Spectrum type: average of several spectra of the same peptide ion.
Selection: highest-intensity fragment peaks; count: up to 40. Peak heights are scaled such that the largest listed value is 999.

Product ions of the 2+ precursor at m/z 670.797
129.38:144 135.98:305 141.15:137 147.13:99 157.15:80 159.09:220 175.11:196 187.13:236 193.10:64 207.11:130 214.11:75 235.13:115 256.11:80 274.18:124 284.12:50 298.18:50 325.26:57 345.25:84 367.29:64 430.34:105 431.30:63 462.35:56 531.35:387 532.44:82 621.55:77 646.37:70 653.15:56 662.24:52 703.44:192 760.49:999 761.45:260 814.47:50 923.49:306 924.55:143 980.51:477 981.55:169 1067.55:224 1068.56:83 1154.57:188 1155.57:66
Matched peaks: 135.98 (Imm-Y), 157.15 (y1-H2O), 175.11 (y1), 187.13 (b2), 256.11 (b3-H2O), 274.18 (b3 or y2), 345.25 (y3), 462.35 (y8^2), 531.35 (y4), 532.44 (y4 13C), 646.37 (y5), 703.44 (y6), 760.49 (y7), 761.45 (y7 13C), 923.49 (y8), 924.55 (y8 13C), 980.51 (y9), 981.55 (y9 13C), 1067.55 (y10), 1068.56 (y10 13C), 1154.57 (y11), 1155.57 (y11 13C)
Assignment: GESSGYGGDWAVR, secure
Mods: none
Calculated monoisotopic mass: 1339.5793 Da
Backbone bonds with an ion: 10 of 12

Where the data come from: The sample under study is from Zea mays. The fragmentation method was HCD. Low-resolution MS/MS; allow 0.5 m/z on fragment masses.